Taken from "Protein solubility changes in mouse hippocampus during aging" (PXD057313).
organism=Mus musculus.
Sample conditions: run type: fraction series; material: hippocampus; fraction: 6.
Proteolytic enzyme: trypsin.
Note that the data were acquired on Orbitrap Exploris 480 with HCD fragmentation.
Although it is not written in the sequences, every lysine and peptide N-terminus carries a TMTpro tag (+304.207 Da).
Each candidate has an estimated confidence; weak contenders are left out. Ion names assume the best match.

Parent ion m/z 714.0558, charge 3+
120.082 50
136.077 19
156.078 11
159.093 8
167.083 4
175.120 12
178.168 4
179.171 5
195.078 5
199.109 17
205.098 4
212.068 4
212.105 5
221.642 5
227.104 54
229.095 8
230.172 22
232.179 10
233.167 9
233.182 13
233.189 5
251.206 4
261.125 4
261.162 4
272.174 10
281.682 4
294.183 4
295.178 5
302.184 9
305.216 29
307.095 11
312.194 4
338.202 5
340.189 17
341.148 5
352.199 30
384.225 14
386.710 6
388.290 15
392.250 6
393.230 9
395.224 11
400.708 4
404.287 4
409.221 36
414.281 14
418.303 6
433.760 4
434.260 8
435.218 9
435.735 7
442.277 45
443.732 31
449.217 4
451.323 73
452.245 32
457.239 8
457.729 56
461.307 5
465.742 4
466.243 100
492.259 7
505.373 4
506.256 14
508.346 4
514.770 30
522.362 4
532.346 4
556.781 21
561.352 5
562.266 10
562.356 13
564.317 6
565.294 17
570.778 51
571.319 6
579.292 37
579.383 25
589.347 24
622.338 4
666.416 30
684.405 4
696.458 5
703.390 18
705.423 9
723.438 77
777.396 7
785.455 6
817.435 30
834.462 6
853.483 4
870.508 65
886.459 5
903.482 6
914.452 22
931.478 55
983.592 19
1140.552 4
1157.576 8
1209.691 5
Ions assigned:
- 451.323: y1
- 579.383: y2
- 666.416: y3
- 723.438: y4
- 870.508: y5
- 983.592: y6
- 1209.691: y8
- 442.277: b1
- 221.642: b1^2
- 589.347: b2
- 295.178: b2^2
- 703.390: b3
- 352.199: b3^2
- 817.435: b4
- 409.221: b4^2
- 931.478: b5
- 466.243: b5^2
- 514.770: b6^2
- 1157.576: b7
- 579.292: b7^2
- 562.356: y2-NH3
- 281.682: y2-NH3^2
- 705.423: y4-H2O
- 853.483: y5-NH3
- 400.708: b4-NH3^2
- 914.452: b5-NH3
- 457.239: b5-H2O^2
- 457.729: b5-NH3^2
- 506.256: b6-NH3^2
- 1140.552: b7-NH3
- 570.778: b7-NH3^2
- 414.281: a1
- 561.352: a2
- 903.482: a5
- 199.109: int. PE-CO
- 205.098: int. FG
- 212.105: int. NP
- 227.104: int. PE
- 229.095: int. NN
- 233.167: int. IF-CO
- 261.162: int. IF
- 340.189: int. PEI
- 341.148: int. NPE
- 120.082: imm(F)
- 305.216: tag ion
Leading candidate: HFNNNPEIFGSQK
How sure: 0.99
Molecular formula: C84[13C]14H148N22[15N]4O27 | Precursor mass error: +4.5 ppm | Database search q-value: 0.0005 | Protein match: RNA-binding protein 28 (Rbm28, Q8CGC6) | Location: 549-561 | Order not fixed by the main ion series: none